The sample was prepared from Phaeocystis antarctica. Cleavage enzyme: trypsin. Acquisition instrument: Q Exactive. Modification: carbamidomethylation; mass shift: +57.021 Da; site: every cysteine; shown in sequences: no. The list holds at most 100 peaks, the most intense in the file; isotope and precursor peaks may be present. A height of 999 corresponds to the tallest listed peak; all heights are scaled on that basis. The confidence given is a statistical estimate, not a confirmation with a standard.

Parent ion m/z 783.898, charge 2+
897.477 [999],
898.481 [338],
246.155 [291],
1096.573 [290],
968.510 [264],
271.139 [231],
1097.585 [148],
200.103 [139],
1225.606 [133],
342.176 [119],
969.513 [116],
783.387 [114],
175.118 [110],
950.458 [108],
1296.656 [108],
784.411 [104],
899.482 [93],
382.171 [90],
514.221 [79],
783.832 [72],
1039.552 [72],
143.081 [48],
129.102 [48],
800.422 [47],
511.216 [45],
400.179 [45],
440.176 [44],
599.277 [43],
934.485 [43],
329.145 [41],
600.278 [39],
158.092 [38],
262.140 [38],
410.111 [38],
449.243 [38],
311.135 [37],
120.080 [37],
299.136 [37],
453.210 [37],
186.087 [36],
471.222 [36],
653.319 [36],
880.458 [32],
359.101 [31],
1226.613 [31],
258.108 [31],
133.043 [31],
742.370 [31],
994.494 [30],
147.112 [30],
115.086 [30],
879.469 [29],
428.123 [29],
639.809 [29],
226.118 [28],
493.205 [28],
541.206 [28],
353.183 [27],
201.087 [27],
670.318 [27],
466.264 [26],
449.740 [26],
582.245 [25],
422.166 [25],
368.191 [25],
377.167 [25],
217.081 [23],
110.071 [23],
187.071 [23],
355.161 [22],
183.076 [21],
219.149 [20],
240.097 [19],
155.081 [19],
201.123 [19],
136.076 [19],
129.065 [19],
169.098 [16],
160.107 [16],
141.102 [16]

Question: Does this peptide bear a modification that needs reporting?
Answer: No modifications to list.

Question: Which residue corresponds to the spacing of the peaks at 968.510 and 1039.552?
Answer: The peaks are 71.042 apart, matching alanine (A) with residue mass 71.037.

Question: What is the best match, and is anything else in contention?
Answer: AAQAEGAAPPSALADAR (99%)

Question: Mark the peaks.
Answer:
a2	115.086
internal GA	129.065
internal AP-CO	141.102
b2	143.081
y1-NH3	158.092
internal AP	169.098
y1	175.118
internal AE-H2O	183.076
internal EG	187.071
internal AQ	200.103
internal AE	201.087
internal AEG-H2O	240.097
y2	246.155
internal AEG	258.108
b3	271.139
internal QAE-H2O	311.135
internal QAE	329.145
b4	342.176
internal APPS	353.183
internal AQAE	400.179
y9++	449.243
b5-H2O	453.210
internal PPSAL	466.264
b5	471.222
b6-NH3	511.216
b7-NH3	582.245
b7	599.277
b8	670.318
y8	800.422
y9-H2O	879.469
y9-NH3	880.458
y9	897.477
y9 13C	898.481
y9 13C2	899.482
y10	968.510
y10 13C	969.513
y11	1039.552
y12	1096.573
y12 13C	1097.585
y13	1225.606
y13 13C	1226.613
y14	1296.656

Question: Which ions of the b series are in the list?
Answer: b2, b3, b4, b5, b7 and b8.